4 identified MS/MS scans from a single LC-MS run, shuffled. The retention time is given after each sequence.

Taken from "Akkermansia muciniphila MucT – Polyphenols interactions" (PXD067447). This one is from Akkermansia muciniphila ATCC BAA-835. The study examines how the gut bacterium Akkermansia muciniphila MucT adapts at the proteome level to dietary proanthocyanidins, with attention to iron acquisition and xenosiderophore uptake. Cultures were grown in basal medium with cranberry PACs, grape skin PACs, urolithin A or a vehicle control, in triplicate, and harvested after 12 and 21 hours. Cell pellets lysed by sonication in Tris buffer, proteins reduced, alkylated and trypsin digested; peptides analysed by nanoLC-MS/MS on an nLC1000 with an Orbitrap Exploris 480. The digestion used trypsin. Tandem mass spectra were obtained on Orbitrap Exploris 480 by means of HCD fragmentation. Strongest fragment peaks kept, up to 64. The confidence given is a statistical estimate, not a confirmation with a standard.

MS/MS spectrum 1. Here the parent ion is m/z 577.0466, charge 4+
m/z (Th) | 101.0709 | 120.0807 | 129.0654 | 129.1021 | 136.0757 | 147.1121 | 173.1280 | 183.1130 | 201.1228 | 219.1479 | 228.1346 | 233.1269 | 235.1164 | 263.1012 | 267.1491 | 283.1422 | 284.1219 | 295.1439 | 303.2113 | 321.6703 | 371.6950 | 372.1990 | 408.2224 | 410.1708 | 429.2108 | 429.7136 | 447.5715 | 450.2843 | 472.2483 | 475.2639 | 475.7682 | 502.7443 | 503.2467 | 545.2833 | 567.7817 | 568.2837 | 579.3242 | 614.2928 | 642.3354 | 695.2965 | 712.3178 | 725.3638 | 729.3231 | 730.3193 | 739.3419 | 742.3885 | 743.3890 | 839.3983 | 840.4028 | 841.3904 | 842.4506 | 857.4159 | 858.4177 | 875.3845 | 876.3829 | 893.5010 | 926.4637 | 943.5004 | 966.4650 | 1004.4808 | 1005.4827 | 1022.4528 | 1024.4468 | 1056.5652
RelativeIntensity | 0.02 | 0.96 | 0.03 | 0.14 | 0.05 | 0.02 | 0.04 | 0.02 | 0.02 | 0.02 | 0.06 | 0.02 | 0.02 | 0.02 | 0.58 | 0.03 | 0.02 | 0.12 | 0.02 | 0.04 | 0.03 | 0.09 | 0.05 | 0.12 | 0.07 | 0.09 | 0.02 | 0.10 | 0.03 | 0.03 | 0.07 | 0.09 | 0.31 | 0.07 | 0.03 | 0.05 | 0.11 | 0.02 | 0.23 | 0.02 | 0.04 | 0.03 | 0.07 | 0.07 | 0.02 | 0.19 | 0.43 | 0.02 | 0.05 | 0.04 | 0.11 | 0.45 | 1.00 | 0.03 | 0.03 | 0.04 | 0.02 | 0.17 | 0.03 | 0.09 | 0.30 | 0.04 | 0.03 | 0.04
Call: AGVFYKENGPGEITVTPHFGGK
Conf.: 99%
Peak identities:
147.1121,y1
408.2224,y4
545.2833,y5
642.3354,y6
321.6703,y6++
743.3890,y7
372.1990,y7++
842.4506,y8
943.5004,y9
472.2483,y9++
1056.5652,y10
129.0654,b2
228.1346,b3
966.4650,b9
129.1021,y1-H2O
725.3638,y7-H2O
926.4637,y9-NH3
101.0709,a2
284.1219,int(PGE)
429.2108,int(KENG)
120.0807,Imm-F
136.0757,Imm-Y
Apparently also in the isolation window: FFDYEFRK (2+, m/z 576.28): b2 295.1439, y2 303.2113, b3 410.1708, y3 450.2843, y4 579.3242, y5 742.3885, y6 857.4159, y7 1004.4808
Elution time: 26.7 minutes

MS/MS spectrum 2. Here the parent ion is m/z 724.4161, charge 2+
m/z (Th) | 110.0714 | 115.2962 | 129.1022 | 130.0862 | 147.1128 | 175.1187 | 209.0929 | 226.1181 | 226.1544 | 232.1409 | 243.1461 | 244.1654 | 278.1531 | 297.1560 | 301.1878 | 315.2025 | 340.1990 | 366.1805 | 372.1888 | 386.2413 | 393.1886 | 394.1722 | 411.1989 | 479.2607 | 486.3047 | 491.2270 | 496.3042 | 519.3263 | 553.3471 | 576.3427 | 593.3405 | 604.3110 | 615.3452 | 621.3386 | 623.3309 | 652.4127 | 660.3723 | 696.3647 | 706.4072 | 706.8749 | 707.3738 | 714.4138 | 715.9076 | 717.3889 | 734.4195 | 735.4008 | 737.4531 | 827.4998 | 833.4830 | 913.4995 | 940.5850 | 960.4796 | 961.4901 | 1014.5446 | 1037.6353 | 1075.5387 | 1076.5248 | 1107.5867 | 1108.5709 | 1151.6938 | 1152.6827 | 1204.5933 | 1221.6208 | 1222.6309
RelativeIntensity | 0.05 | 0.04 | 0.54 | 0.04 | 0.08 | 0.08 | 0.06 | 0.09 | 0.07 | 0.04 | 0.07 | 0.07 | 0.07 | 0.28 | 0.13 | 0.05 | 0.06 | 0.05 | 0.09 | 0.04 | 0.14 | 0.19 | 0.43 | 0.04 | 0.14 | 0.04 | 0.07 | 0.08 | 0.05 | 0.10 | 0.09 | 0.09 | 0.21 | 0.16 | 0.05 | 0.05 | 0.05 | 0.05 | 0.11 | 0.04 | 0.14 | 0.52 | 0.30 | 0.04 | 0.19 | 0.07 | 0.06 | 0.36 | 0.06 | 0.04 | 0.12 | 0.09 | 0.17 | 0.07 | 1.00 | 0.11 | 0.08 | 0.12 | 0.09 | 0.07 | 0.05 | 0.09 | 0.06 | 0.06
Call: [-17.0265]-QGKNPLIVEGKGPK
Conf.: 99%
Peak identities:
147.1128,y1
244.1654,y2
301.1878,y3
486.3047,y5
615.3452,y6
714.4138,y7
827.4998,y8
940.5850,y9
1037.6353,y10
519.3263,y10++
576.3427,y11++
297.1560,b3
411.1989,b4
621.3386,b6
734.4195,b7
833.4830,b8
129.1022,y1-H2O
130.0862,y1-NH3
226.1544,y2-H2O
393.1886,b4-H2O
394.1722,b4-NH3
491.2270,b5-NH3
604.3110,b6-NH3
717.3889,b7-NH3
593.3405,a6
715.9076,p-NH3++
243.1461,int(KN)
340.1990,int(KNP)
372.1888,int(EGKG)
Apparently also in the isolation window: SDCKTAVDLEAPAK (2+, m/z 724.36): y3 315.2025, y4 386.2413, y9 913.4995, y10 1014.5446
Elution time: 16.1 minutes

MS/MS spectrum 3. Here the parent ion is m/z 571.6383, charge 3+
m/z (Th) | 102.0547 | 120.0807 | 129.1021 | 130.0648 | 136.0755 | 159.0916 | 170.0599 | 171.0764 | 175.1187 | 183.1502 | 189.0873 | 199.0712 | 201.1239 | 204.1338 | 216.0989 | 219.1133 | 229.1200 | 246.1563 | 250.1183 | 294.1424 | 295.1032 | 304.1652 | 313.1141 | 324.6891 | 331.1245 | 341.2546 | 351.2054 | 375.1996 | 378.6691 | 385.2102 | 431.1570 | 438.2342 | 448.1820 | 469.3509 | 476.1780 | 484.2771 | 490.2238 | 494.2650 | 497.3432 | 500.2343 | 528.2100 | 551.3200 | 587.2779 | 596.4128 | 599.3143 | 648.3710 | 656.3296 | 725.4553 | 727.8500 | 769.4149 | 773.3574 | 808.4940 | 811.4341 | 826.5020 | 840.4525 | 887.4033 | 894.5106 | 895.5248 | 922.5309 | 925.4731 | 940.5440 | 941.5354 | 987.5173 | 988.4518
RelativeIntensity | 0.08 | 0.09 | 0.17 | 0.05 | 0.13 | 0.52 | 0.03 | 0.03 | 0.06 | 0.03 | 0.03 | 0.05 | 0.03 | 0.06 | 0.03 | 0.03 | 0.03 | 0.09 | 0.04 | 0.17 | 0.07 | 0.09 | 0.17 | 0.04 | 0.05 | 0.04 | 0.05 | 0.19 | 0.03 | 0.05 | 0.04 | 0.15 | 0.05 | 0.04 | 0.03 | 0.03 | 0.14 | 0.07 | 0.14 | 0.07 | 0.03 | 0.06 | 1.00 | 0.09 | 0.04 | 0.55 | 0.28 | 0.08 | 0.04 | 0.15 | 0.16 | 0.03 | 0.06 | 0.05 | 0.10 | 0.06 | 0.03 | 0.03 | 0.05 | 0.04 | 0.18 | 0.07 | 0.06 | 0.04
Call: KIVGVVETNWPDEAR
Conf.: 99%
Peak identities:
175.1187,y1
246.1563,y2
375.1996,y3
490.2238,y4
587.2779,y5
294.1424,y5++
773.3574,y6
887.4033,y7
988.4518,y8
341.2546,b3
497.3432,b5
596.4128,b6
725.4553,b7
826.5020,b8
940.5440,b9
378.6691,y6-NH3++
727.8500,y13-NH3++
808.4940,b8-H2O
922.5309,b9-H2O
469.3509,a5
201.1239,int(VE-CO)
216.0989,int(TN)
229.1200,int(VE)
385.2102,int(GVVE)
528.2100,int(WPDE)
102.0547,Imm-E
159.0916,Imm-W
Apparently also in the isolation window: ESNYPLSFGK (2+, m/z 571.28): y2 204.1338, b3 331.1245, y3 351.2054, y4 438.2342, y5 551.3200, y6 648.3710, y7 811.4341, y8 925.4731
Elution time: 26.2 minutes

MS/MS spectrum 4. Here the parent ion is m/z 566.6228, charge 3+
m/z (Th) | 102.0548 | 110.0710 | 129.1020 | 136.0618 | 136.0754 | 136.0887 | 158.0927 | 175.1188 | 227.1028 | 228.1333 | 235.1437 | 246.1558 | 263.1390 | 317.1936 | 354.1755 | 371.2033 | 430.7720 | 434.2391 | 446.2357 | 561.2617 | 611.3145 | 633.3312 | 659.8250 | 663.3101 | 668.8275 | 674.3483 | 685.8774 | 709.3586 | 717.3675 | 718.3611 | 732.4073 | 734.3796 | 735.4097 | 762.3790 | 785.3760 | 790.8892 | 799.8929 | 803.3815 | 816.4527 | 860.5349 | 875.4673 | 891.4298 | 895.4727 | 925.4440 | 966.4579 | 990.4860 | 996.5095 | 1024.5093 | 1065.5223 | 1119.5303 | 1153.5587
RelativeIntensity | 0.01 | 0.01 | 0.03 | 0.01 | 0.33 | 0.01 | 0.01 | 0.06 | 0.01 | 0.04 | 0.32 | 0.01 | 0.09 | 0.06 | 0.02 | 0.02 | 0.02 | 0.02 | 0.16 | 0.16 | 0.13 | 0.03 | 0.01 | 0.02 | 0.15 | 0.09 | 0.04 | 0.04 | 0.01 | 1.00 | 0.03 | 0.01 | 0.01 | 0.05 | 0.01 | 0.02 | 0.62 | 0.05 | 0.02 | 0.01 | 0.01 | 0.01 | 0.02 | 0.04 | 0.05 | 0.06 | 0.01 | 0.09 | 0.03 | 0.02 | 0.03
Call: VYVDRVYEIDEAAR
Conf.: 99%
Peak identities:
175.1188,y1
246.1558,y2
317.1936,y3
446.2357,y4
561.2617,y5
674.3483,y6
803.3815,y7
966.4579,y8
1065.5223,y9
611.3145,y10++
668.8275,y11++
718.3611,y12++
799.8929,y13++
263.1390,b2
633.3312,b5
732.4073,b6
895.4727,b7
1024.5093,b8
762.3790,b13++
158.0927,y1-NH3
785.3760,y7-H2O
659.8250,y11-H2O++
709.3586,y12-H2O++
790.8892,y13-H2O++
235.1437,a2
996.5095,a8
371.2033,int(VDR)
102.0548,Imm-E
136.0754,Imm-Y
Elution time: 24.8 minutes